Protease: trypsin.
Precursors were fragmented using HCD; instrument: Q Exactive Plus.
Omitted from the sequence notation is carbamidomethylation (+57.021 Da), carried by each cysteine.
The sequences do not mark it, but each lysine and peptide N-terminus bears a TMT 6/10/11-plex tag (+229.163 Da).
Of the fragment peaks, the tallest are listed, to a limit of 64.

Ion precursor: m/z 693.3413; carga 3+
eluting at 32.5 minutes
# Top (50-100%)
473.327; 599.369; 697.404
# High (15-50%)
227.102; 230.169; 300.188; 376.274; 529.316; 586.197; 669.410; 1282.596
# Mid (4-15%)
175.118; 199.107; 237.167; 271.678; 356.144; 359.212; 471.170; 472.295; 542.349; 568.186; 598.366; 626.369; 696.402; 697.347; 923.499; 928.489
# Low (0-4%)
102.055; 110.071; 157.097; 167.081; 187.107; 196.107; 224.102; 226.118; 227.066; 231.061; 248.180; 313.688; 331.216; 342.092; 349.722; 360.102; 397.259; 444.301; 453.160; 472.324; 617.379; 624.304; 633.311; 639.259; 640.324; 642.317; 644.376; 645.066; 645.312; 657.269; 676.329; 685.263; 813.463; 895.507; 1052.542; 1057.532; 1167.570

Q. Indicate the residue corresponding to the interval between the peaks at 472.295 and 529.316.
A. Subtraction gives 57.021, which matches the residue mass of glycine (G) (57.021).

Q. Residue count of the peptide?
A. The peptide has 15 residues.

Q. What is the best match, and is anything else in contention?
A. ELGPAPEEDDVGS(ph)PK [99%]

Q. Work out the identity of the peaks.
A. {"immonium E": 102.055, "internal VG": 157.097, "internal PE-CO": 199.107, "internal GPA": 226.118, "internal PE": 227.102, "tag ion": 230.169, "internal DD": 231.061, "y_2++": 237.167, "y_3-H3PO4++": 271.678, "y_4-H3PO4++": 300.188, "a_1": 331.216, "internal EDD-H2O": 342.092, "y_5-H3PO4++": 349.722, "internal PEE": 356.144, "b_1": 359.212, "internal EDD": 360.102, "y_1": 376.274, "a_2": 444.301, "internal PEED": 471.170, "b_2": 472.295, "y_2": 473.327, "b_3": 529.316, "y_3-H3PO4": 542.349, "internal PEEDD": 586.197, "y_4-H3PO4": 599.369, "b_4": 626.369, "internal PAPEED": 639.259, "y_3": 640.324, "y_10-H3PO4++": 642.317, "a_5": 669.410, "internal PEEDDV": 685.263, "y_4": 697.347, "b_5": 697.404, "y_6-H3PO4": 813.463, "a_7": 895.507, "b_7": 923.499, "y_7-H3PO4": 928.489, "b_8": 1052.542, "y_8-H3PO4": 1057.532, "b_9": 1167.570, "b_10": 1282.596}

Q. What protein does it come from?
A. Polybromo 1, like isoform X1 (pbrm1l, A0AC58JR26), residues 588 to 602.

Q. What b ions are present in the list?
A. b1, b2, b3, b4, b5, b7, b8, b9 and b10.

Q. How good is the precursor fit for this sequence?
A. Error -0.1 ppm vs. calculated m/z 693.3414.

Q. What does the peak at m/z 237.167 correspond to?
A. The annotation at m/z 237.167 is y_2++, which stands for the last 2 residues (PK), charge 2+.